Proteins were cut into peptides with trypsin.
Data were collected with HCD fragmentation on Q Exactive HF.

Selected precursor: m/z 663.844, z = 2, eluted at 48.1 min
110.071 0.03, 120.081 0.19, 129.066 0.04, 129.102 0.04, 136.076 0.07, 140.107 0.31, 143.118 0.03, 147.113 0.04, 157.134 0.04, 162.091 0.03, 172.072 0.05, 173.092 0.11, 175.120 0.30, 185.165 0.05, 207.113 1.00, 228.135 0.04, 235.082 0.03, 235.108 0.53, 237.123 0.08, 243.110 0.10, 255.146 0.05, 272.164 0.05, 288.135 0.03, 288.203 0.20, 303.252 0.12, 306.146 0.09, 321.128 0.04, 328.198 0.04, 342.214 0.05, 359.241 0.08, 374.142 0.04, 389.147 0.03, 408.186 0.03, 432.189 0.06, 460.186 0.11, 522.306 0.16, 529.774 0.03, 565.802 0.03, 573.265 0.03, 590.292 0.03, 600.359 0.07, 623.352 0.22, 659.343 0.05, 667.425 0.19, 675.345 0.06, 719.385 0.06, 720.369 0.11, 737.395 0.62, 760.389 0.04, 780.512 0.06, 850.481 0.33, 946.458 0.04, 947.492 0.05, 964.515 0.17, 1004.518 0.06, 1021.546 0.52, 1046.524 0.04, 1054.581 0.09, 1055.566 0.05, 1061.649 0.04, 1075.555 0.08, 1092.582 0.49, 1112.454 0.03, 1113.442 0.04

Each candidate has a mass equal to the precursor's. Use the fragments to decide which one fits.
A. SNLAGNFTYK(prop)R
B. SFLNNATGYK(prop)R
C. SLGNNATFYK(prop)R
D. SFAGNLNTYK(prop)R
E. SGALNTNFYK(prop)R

The answer is D. Matching the b and y ions to the spectrum gives 4 for A, 5 for B, 3 for C, 12 for D and 3 for E.

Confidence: 0.90
Ions assigned:
120.081	imm(F)
129.066	int. AG
136.076	imm(Y)
172.072	int. GN
175.120	y1
207.113	a2
228.135	int. NL
235.108	b2
243.110	int. AGN
288.135	b3-H2O
306.146	b3
342.214	y2-NH3
359.241	y2
460.186	b5-NH3
522.306	y3
573.265	b6-NH3
590.292	b6
623.352	y4
719.385	y5-H2O
720.369	y5-NH3
737.395	y5
850.481	y6
947.492	y7-NH3
964.515	y7
1004.518	y8-NH3
1021.546	y8
1075.555	y9-NH3
1092.582	y9